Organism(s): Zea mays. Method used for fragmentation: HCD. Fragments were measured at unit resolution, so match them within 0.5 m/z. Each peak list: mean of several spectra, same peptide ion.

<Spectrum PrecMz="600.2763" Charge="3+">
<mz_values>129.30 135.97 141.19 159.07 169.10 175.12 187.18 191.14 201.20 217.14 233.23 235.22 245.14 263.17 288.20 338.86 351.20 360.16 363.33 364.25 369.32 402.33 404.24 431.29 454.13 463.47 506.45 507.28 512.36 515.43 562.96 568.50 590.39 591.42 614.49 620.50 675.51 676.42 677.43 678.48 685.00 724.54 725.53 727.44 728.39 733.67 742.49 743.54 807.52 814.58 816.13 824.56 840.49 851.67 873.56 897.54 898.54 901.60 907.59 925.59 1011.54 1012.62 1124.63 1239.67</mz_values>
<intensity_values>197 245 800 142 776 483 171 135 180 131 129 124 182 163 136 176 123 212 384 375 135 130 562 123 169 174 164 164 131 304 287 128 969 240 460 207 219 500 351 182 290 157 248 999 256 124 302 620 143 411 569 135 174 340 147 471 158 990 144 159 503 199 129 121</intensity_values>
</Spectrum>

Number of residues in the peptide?
Its length is 16 residues.

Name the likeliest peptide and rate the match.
{"PAFDEDLNGIHWGGDR": "almost certain, 99%"}

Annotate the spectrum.
727.44  y6
590.39  y5
141.19  a2
169.10  b2
816.13  y14++
404.24  y4
1011.54  y9
175.12  y1
897.54  y8
851.67  y15++
742.49  y13++
685.00  y12++
562.96  y10++
728.39  y6 13C
591.42  y5 13C
675.51  b6
620.50  y11++
1012.62  y9 13C
840.49  y7
506.45  y9++
898.54  y8 13C
159.07  imm. W
288.20  a3
1124.63  y10
431.29  b4
1239.67  y11

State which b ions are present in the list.
b2, b4 and b6.

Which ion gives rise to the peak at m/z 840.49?
The peak at m/z 840.49 comes from y7, that is, the last 7 residues (IHWGGDR), charge 1+.